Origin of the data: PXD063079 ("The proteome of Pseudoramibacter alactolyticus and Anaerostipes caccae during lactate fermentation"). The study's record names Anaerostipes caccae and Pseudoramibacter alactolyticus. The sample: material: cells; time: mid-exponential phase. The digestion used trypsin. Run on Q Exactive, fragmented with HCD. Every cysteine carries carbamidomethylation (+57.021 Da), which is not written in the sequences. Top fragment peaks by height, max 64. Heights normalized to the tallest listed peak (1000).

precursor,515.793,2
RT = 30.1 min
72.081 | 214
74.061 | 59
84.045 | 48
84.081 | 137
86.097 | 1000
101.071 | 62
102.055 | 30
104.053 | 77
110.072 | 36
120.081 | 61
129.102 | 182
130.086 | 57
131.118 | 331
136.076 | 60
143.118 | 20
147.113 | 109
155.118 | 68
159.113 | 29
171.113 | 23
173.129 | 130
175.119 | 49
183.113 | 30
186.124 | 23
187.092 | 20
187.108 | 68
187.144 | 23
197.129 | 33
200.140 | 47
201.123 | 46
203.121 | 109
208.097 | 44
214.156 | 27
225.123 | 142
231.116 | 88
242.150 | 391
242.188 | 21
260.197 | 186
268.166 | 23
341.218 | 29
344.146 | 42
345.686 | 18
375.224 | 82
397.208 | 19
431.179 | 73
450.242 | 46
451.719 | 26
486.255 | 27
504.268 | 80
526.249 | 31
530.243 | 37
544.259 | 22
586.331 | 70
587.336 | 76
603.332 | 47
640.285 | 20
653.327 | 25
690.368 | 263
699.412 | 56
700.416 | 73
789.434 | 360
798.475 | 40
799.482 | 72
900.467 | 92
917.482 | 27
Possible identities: {"LQVSVEDLK": "secure"}
Calculated monoisotopic mass: 1029.5706 Da | Bond coverage: 7 of 8 | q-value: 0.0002 | Protein: Threonine synthase (thrC, B0MBY8) | Position in protein: 40-48 | Protein's organism: Anaerostipes caccae | Neutral mass: 1029.571 Da
Peak assignments: 86.097 -> Imm-L/I | 242.150 -> b2 | 789.434 -> y7 | 690.368 -> y6 | 72.081 -> Imm-V | 260.197 -> y2 | 129.102 -> y1-H2O | 225.123 -> b2-NH3 | 84.081 -> Imm-K-NH3 | 147.113 -> y1 | 900.467 -> y8-NH3 | 375.224 -> y3 | 504.268 -> y4 | 431.179 -> int. SVED | 187.108 -> int. VS | 101.071 -> Imm-Q | 130.086 -> y1-NH3 | 84.045 -> Imm-E-H2O | 603.332 -> y5 | 450.242 -> y8-H2O++ | 344.146 -> int. VED | 102.055 -> Imm-E | 341.218 -> b3 | 159.113 -> int. VS-CO | 214.156 -> a2 | 486.255 -> y4-H2O | 242.188 -> y2-H2O | 345.686 -> y6++